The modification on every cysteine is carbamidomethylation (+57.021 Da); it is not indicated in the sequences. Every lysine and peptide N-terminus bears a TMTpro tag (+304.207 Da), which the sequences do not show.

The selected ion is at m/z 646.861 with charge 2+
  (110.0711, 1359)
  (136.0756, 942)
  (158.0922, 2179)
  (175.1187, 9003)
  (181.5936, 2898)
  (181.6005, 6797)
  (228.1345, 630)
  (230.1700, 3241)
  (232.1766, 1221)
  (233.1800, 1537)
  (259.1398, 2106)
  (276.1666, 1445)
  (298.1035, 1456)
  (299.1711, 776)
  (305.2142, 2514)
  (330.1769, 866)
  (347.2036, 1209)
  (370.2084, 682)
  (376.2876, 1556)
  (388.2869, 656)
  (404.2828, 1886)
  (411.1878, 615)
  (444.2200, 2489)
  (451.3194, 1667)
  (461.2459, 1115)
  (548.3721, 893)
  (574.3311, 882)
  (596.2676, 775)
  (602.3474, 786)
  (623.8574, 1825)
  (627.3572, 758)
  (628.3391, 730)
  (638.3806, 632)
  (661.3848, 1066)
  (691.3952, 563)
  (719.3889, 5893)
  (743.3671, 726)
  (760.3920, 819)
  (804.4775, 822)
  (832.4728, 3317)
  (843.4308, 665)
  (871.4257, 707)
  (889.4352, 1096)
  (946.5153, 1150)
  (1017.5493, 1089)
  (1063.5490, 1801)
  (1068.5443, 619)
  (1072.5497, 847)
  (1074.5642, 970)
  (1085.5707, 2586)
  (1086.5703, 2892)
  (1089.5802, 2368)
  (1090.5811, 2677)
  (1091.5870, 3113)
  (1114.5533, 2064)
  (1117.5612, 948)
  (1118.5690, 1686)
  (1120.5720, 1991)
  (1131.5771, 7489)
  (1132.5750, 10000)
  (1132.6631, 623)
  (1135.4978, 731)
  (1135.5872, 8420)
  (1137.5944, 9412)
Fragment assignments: y1 (175.1187) | y2 (276.1666) | y3 (347.2036) | y4 (461.2459) | y5 (574.3311) | y7 (760.3920) | y8 (889.4352) | b1 (404.2828) | b4 (719.3889) | b5 (832.4728) | b6 (946.5153) | b7 (1017.5493) | y1-NH3 (158.0922) | y2-NH3 (259.1398) | y3-NH3 (330.1769) | y4-NH3 (444.2200) | y6-H2O (627.3572) | y6-NH3 (628.3391) | y7-NH3 (743.3671) | y8-H2O (871.4257) | a1 (376.2876) | a4 (691.3952) | a5 (804.4775) | ALN internal (299.1711) | ALNA internal (370.2084) | tag ion (305.2142)
Rank 1: VT[Formyl]DALNATR
Match probability: 0.90
Alternatives: none
Modifications: formylation on T2
Monoisotopic mass: 1291.7057 Da
Explained intensity: 34%
Organism: Mus musculus
Neutral mass: 1291.707 Da

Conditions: The sample originates from Mus musculus. The sample: material: liver; mixed channels: liver from 8 mouse strains (129S1/SvImJ, A/J, C57BL/6J, CAST/EiJ, NOD/ShiLtJ, NZO/HlLtJ, PWK/PhJ, WSB/EiJ). The proteins had been digested by trypsin. Spectra were recorded on Orbitrap Eclipse using HCD fragmentation.